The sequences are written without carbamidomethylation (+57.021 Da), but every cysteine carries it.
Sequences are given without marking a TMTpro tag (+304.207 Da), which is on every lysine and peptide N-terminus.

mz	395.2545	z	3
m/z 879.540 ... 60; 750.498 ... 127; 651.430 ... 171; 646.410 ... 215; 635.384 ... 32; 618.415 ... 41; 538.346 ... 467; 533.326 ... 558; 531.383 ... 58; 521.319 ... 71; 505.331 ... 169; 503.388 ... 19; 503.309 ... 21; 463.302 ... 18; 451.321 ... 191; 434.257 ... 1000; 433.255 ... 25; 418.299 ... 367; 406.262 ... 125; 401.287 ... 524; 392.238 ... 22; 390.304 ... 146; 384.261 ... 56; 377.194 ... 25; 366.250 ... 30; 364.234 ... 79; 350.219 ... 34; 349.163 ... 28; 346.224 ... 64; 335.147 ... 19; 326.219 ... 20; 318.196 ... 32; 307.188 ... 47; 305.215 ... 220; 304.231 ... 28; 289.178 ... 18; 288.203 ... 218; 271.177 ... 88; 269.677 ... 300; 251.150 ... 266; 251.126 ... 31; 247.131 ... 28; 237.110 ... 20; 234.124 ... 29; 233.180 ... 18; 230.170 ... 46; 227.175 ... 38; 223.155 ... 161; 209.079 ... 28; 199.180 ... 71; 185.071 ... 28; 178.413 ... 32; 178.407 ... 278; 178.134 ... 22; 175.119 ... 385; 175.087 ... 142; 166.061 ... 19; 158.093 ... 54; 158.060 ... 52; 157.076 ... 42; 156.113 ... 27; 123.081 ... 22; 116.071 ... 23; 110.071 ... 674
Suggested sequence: EVLHLLR
P(correct): 0.99
Formula: C48[13C]7H95N13[15N]2O13
Calculated mass: 1182.7409 Da
Intensity explained: 73%
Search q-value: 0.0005
Assigned peaks: 110.071 immonium H, 158.093 y1-NH3, 175.119 y1, 199.180 int. LL-CO, 223.155 int. LH-CO, 227.175 int. LL, 251.150 int. LH, 269.677 y4++, 271.177 y2-NH3, 288.203 y2, 305.215 tag ion, 326.219 y5++, 350.219 int. VLH, 364.234 int. LHL, 384.261 y3-NH3, 392.238 b4++, 401.287 y3, 406.262 a1, 434.257 b1, 463.302 int. VLHL, 521.319 y4-NH3, 533.326 b2, 538.346 y4, 618.415 a3, 646.410 b3, 651.430 y5, 750.498 y6

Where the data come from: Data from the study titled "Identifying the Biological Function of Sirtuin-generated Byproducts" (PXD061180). The sample was sourced from Homo sapiens. Sample details: strain: HCT116; material: cell lysate; extract: soluble fraction after 48-58 °C heat gradient; multiplexed treatments: water control, O-acetyl-ADP-ribose, ADP-ribose, nicotinamide, NAD, AMP (1 mM each). Enzymatic digestion was performed using trypsin. The mass spectrometer used was Orbitrap Fusion Lumos, with HCD as the fragmentation method.